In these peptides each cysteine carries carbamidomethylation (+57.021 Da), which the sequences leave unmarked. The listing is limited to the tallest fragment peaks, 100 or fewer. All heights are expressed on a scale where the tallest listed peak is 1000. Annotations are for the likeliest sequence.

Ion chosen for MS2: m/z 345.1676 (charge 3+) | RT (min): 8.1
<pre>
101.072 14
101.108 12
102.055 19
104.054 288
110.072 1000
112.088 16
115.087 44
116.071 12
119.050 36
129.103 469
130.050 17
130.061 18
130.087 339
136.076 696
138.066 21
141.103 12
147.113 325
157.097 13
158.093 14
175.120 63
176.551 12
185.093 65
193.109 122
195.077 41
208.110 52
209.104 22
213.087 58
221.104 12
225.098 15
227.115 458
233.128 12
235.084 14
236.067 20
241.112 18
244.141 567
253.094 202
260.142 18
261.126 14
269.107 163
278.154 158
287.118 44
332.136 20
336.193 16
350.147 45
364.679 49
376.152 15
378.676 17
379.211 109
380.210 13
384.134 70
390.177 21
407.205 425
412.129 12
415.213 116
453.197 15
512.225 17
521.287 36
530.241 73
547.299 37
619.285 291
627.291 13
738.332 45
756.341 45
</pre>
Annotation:
y_1 147.11
y_2 278.15
y_3 415.21
y_3++ 208.11
y_4 530.24
y_5 627.29
b_2 244.14
b_3 407.21
b_5 619.29
b_6 756.34
b_6++ 378.68
y_1-H2O 129.10
y_1-NH3 130.09
y_2-H2O 260.14
y_2-NH3 261.13
y_4-H2O 512.23
b_2-NH3 227.12
b_3-NH3 390.18
b_6-H2O 738.33
a_3 379.21
int. PD-CO 185.09
int. PD 213.09
int. DH-CO 225.10
int. HM-CO 241.11
int. DH 253.09
int. HM 269.11
int. PDH 350.15
int. YPD 376.15
int. DHM 384.13
imm K 101.11
imm M 104.05
imm H 110.07
imm R-NH3 112.09
imm Y 136.08
Call: SRYPDHMK
Posterior probability: 99%
Modified residues: none
Theoretical neutral mass: 1032.4811 Da
Mass error: -0.1 ppm
Bonds covered: 6 of 7
Protein match: Green fluorescent protein (GFP, P42212)
Position in protein: 72-79
Protein's organism: Aequorea victoria
Cleavage: one end was not made by the enzyme
Order not shown by the fragments: S1-R2

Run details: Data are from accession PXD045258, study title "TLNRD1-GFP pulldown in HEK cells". Sample from Homo sapiens. The sample: strain: HEK293T; material: cell lysate; genotype: transient expression of GFP; treatment: GFP bait (control); medium: DMEM with 10% fetal bovine serum; extract: GFP-Trap pulldown. The digestion used trypsin. For these measurements the instrument was Orbitrap Fusion Lumos and fragmentation was done by HCD.